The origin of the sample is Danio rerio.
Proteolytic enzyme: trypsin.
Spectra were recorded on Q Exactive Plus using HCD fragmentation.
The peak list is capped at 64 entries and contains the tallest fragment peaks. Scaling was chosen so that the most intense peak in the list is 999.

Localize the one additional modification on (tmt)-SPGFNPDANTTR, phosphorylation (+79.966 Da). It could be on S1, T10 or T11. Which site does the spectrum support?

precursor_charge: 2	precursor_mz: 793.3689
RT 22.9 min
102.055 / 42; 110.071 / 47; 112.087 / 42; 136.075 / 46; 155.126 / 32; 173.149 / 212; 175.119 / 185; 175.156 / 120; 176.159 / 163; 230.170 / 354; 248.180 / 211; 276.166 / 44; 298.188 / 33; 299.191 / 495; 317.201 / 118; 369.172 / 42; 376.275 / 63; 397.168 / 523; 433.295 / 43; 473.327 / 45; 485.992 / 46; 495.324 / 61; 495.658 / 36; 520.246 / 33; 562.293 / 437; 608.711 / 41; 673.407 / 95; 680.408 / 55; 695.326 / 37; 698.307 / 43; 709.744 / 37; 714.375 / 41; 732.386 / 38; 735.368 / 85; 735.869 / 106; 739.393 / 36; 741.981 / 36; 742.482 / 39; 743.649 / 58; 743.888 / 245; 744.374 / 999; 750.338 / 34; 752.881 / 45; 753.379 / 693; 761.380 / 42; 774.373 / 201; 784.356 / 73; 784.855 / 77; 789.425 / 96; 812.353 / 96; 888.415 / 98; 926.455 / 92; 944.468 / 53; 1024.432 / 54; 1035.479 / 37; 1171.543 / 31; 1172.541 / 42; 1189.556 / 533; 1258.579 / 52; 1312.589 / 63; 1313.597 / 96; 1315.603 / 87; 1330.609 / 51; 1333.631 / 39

Answer: S1 ((tmt)-S(ph)PGFNPDANTTR). Supporting ion data: b1 at 397.168, y5 at 562.293 and y11 at 1189.556. Fit: S1, not T10. Supporting ion data: b1 at 397.168, y5 at 562.293 and y11 at 1189.556. Fit: S1, not T11.

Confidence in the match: 90%
Fragment assignments: y1 175.119 | y2 276.166 | y5 562.293 | y7 774.373 | y8 888.415 | y9 1035.479 | y11 1189.556 | b1 397.168 | b4 698.307 | b5 812.353 | b7 1024.432 | y11-H2O 1171.543 | b5-H3PO4 714.375 | b7-H3PO4 926.455 | a1 369.172 | precursor-H3PO4^2+ 744.374 | precursor-H2O^2+ 784.356 | precursor-NH3^2+ 784.855 | imm. R-NH3 112.087 | whole tag 230.170 | y11-H2O isotope 1172.541